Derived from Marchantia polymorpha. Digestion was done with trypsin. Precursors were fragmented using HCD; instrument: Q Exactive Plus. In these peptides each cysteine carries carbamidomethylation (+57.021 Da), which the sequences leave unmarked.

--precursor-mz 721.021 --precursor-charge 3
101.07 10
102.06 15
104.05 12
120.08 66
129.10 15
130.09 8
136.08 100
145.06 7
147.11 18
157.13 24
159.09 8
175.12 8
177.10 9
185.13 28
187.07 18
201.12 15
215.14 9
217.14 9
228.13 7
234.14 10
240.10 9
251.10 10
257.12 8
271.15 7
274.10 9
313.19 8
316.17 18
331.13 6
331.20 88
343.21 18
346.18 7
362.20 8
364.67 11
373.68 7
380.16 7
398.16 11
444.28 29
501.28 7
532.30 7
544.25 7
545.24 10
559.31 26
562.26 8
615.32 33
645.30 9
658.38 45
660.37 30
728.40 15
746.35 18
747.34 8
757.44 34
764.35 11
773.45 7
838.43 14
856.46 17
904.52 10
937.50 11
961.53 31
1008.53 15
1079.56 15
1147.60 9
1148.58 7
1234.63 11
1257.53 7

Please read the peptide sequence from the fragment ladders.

The neutral mass of the precursor (m/z 721.021, 3+) is 2160.041 Da.

y ladder as read from the C-terminus, with water plus a proton (19.018) as the base:
y1 147.11: +128.09 = K
y2 234.14: +87.03 = S
y3 331.20: +97.06 = P
y4 444.28: +113.08 = L/I
y5 559.31: +115.03 = D
y6 658.38: +99.07 = V
y7 757.44: +99.06 = V
y9 961.53: +204.09 = a gap (could be F + G, in either order)
y 1147.60: +186.07 = a gap (could be W, or A + D, or E + G, in either order)
y 1234.63: +87.03 = S
What is left from the last y ion to MH+: 926.42 = residues not identified by this step

b ladder (N-terminus first), start = proton (1.007):
b2 257.12: +256.11 = a mass that would fit Q + Q
b 562.26: +305.14 = residues not identified by this step
b 764.35: +202.09 = a gap (could be A + M, or T + T, in either order)
b 1257.53: +493.18 = residues not identified by this step

Across the two ladders, b 764.35 to the complement of y 1234.63: 163.08 = Y
Across the two ladders, b 1257.53 to the complement of y 961.53: 57.00 = G
Across the two ladders, b 1257.53 to the complement of y 757.44: 147.09 = F

These steps get as far as [gap 256.11][gap 305.14][gap 202.09]YS[gap 186.07]GFVVDLPSK, leaving the gaps open. L stands for leucine or isoleucine, which have the same mass.

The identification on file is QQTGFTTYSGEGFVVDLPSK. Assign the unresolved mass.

256.11: QQ, 256.117 by calculation
305.14: TGF, 305.138 by calculation
202.09: TT, 202.095 by calculation
186.07: GE, 186.064 by calculation
Whole peptide: calculated 2160.038 Da, measured 2160.041.

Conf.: almost certain, 99%
Peak labels:
| m/z | ion |
|---|---|
| 147.11 | y1 |
| 234.14 | y2 |
| 331.20 | y3 |
| 444.28 | y4 |
| 559.31 | y5 |
| 658.38 | y6 |
| 757.44 | y7 |
| 961.53 | y9 |
| 1147.60 | y11 |
| 1234.63 | y12 |
| 257.12 | b2 |
| 562.26 | b5 |
| 764.35 | b7 |
| 1257.53 | b12 |
| 129.10 | y1-H2O |
| 130.09 | y1-NH3 |
| 313.19 | y3-H2O |
| 240.10 | b2-NH3 |
| 398.16 | b4-NH3 |
| 544.25 | b5-H2O |
| 545.24 | b5-NH3 |
| 645.30 | b6-H2O |
| 746.35 | b7-H2O |
| 101.07 | a1 |
| 145.06 | int SG |
| 187.07 | int GE |
| 251.10 | int YS |
| 274.10 | int SGE |
| 331.13 | int SGEG |
| 102.06 | E immonium |
| 120.08 | F immonium |
| 136.08 | Y immonium |